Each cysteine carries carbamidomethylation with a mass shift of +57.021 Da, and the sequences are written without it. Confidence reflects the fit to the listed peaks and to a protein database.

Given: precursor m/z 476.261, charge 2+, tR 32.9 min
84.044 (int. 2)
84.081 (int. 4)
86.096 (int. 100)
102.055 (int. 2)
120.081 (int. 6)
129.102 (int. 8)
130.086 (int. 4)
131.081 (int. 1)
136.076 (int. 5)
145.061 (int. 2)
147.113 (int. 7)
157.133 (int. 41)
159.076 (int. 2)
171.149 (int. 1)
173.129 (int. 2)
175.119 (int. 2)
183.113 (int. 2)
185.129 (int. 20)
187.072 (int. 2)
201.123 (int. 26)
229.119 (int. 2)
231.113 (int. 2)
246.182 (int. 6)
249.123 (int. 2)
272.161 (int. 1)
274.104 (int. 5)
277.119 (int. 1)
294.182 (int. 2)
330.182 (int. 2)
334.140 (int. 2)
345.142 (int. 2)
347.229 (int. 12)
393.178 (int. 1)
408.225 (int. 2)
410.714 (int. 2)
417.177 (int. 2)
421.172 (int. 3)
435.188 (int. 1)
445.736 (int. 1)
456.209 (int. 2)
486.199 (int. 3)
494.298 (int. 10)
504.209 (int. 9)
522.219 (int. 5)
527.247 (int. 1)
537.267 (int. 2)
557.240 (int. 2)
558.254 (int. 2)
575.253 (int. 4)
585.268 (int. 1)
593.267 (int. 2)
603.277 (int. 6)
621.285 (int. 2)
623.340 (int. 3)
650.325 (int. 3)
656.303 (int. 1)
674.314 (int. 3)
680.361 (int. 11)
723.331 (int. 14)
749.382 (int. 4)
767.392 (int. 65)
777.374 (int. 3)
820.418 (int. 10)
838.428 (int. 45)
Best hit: IASGEFTVK
Certainty: 0.99
Molecular formula: C43H70N10O14; Bond coverage: 8 of 8; From protein: Protein LUTEIN DEFICIENT 5, chloroplastic (KIW84_033458, A0A9D4XWY2); Location: 96-104; Taxon: Pisum sativum
Peak labels:
84.044 (int. 2) [imm. E-H2O]
84.081 (int. 4) [imm. K-NH3]
86.096 (int. 100) [imm. L/I]
102.055 (int. 2) [imm. E]
120.081 (int. 6) [imm. F]
129.102 (int. 8) [y1-H2O]
130.086 (int. 4) [y1-NH3]
131.081 (int. 1) [internal AS-CO]
136.076 (int. 5) [?]
145.061 (int. 2) [internal SG]
147.113 (int. 7) [y1]
157.133 (int. 41) [a2]
159.076 (int. 2) [internal AS]
171.149 (int. 1) [?]
173.129 (int. 2) [internal TV-CO]
175.119 (int. 2) [?]
183.113 (int. 2) [internal TV-H2O]
185.129 (int. 20) [b2]
187.072 (int. 2) [internal GE]
201.123 (int. 26) [internal TV]
229.119 (int. 2) [?]
231.113 (int. 2) [internal FT-H2O]
246.182 (int. 6) [y2]
249.123 (int. 2) [internal FT]
272.161 (int. 1) [b3]
274.104 (int. 5) [internal SGE]
277.119 (int. 1) [internal EF]
294.182 (int. 2) [?]
330.182 (int. 2) [?]
334.140 (int. 2) [internal GEF]
345.142 (int. 2) [internal ASGE]
347.229 (int. 12) [y3]
393.178 (int. 1) [?]
408.225 (int. 2) [?]
410.714 (int. 2) [y8-H2O^2+]
417.177 (int. 2) [?]
421.172 (int. 3) [internal SGEF]
435.188 (int. 1) [internal GEFT]
445.736 (int. 1) [?]
456.209 (int. 2) [?]
486.199 (int. 3) [?]
494.298 (int. 10) [y4]
504.209 (int. 9) [?]
522.219 (int. 5) [?]
527.247 (int. 1) [?]
537.267 (int. 2) [?]
557.240 (int. 2) [?]
558.254 (int. 2) [?]
575.253 (int. 4) [?]
585.268 (int. 1) [?]
593.267 (int. 2) [?]
603.277 (int. 6) [?]
621.285 (int. 2) [?]
623.340 (int. 3) [y5]
650.325 (int. 3) [?]
656.303 (int. 1) [?]
674.314 (int. 3) [?]
680.361 (int. 11) [y6]
723.331 (int. 14) [?]
749.382 (int. 4) [y7-H2O]
767.392 (int. 65) [y7]
777.374 (int. 3) [?]
820.418 (int. 10) [y8-H2O]
838.428 (int. 45) [y8]

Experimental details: The specimen is from Lathyrus oleraceus. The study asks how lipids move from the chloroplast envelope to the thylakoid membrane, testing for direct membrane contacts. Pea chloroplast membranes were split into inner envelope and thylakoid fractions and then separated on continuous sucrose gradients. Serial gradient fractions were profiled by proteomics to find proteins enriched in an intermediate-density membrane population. Recorded for this sample: material: chloroplast membrane fraction; extract: sucrose gradient membrane fraction, in-gel tryptic digest. Digestion: trypsin. MS/MS acquired on Orbitrap Eclipse.